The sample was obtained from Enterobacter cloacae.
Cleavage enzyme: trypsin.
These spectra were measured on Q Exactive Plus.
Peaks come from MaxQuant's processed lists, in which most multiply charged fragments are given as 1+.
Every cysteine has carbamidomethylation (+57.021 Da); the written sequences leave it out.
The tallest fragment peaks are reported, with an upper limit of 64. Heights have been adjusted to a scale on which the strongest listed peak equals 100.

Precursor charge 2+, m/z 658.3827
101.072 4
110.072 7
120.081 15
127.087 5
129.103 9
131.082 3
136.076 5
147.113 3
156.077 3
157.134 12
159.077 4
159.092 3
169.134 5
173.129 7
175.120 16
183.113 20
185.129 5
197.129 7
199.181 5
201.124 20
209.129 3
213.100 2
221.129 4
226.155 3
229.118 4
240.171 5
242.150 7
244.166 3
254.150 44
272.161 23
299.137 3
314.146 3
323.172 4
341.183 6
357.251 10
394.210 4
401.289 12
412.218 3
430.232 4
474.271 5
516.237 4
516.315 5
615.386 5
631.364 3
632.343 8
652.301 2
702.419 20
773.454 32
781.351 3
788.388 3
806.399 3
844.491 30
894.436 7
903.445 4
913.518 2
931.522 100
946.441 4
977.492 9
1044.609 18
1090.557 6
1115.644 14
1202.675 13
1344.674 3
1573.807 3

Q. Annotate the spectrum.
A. 175.120: y1 +R, 401.289: y3 +LL, 516.315: y4 +D, 615.386: y5 +V, 702.419: y6 +S, 773.454: y7 +A, 844.491: y8 +A, 931.522: y9 +S, 1044.609: y10 +I, 1115.644: y11 +A, 1202.675: y12 +S, 201.124: b2 +IS, 272.161: b3 +A, 913.518: y9-18, 183.113: b2-18, 254.150: b3-18, 173.129: a2, 244.166: a3, 131.082: SA-28 internal, 157.134: AI-28 internal, 159.077: SA internal, 185.129: AI internal, 229.118: DL internal

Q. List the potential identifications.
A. ISAISAASVDLLR
Match probability: 0.99
Also possible: none found